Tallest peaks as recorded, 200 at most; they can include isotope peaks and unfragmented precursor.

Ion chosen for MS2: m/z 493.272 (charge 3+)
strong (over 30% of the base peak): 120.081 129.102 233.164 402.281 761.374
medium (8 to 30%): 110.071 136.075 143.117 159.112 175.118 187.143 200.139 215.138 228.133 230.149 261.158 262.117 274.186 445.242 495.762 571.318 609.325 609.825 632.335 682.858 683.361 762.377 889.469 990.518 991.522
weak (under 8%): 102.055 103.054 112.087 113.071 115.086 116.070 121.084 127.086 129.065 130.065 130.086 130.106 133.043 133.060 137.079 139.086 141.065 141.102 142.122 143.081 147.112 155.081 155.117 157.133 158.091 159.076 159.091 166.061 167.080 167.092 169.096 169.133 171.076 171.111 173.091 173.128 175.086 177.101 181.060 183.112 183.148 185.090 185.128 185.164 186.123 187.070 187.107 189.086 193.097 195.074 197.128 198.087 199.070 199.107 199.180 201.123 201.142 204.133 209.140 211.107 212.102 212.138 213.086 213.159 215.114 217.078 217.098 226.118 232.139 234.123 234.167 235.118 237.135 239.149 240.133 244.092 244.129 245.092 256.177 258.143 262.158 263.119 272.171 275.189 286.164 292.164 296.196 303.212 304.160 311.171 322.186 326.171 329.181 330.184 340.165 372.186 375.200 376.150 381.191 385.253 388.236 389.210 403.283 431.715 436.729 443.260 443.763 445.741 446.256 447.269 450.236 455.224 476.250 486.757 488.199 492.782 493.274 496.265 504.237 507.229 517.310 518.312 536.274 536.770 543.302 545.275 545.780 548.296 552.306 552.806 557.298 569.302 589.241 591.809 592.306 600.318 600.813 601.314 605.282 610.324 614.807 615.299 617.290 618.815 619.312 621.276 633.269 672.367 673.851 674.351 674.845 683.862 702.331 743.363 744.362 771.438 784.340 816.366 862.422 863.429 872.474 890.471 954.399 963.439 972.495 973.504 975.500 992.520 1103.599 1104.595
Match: LFNLTKEDDVRK
Estimated confidence: 99%
Calculated monoisotopic mass: 1476.7936 Da
Intensity explained: 63%
Bonds covered: 11 of 11
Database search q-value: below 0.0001
Protein: 40S ribosomal protein S6 (PHATR_18559, B5Y4X4)
Organism: Phaeodactylum tricornutum
Neutral mass: 1476.794 Da
Order not fixed by the main ion series: none
Fragment matches:
y1 147.112
y2 303.212
y3 402.281
y4 517.310
y5 632.335
y6 761.374
y6 2+ 381.191
y7 889.469
y7 2+ 445.242
y8 990.518
y8 2+ 495.762
y9 1103.599
y9 2+ 552.306
y10 2+ 609.325
y11 2+ 682.858
b2 261.158
b3 375.200
y1-H2O 129.102
y1-NH3 130.086
y3-NH3 385.253
y6-H2O 743.363
y6-H2O 2+ 372.186
y7-NH3 2+ 436.729
y8-H2O 2+ 486.757
y9-H2O 2+ 543.302
y10-H2O 2+ 600.318
y10-NH3 2+ 600.813
y11-H2O 2+ 673.851
y11-NH3 2+ 674.351
b5-H2O 571.318
a2 233.164
internal LT-CO 187.143
internal LT-H2O 197.128
internal NL-CO 200.139
internal TK-H2O 212.138
internal LT 215.138
internal NL 228.133
internal TK 230.149
internal FN-CO 234.123
internal KE-H2O 240.133
internal VR 256.177
internal KE 258.143
internal FN 262.117
internal NLT-H2O 311.171
internal NLT 329.181
internal FNLT 476.250
internal KEDD 488.199
E immonium 102.055
R-NH3 immonium 112.087
F immonium 120.081
F immonium isotope 121.084
y1-H2O isotope 130.106
internal NL-CO isotope 201.142
a2 isotope 234.167
internal FN isotope 263.119
internal NLT isotope 330.184
y3 isotope 403.283
y7 2+ isotope 445.741
y8 2+ isotope 496.265
y4 isotope 518.312
y9 2+ isotope 552.806
y10-NH3 2+ isotope 601.314
y10 2+ isotope 609.825
y10 2+ 2nd isotope 610.324
y11 2+ isotope 683.361
y11 2+ 2nd isotope 683.862
y6-H2O isotope 744.362
y6 isotope 762.377
y7 isotope 890.471
y8 isotope 991.522
y8 2nd isotope 992.520
y9 isotope 1104.595

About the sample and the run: Sample organism: Phaeodactylum tricornutum. Protein digestion was performed with trypsin. For these measurements the instrument was Q Exactive Plus.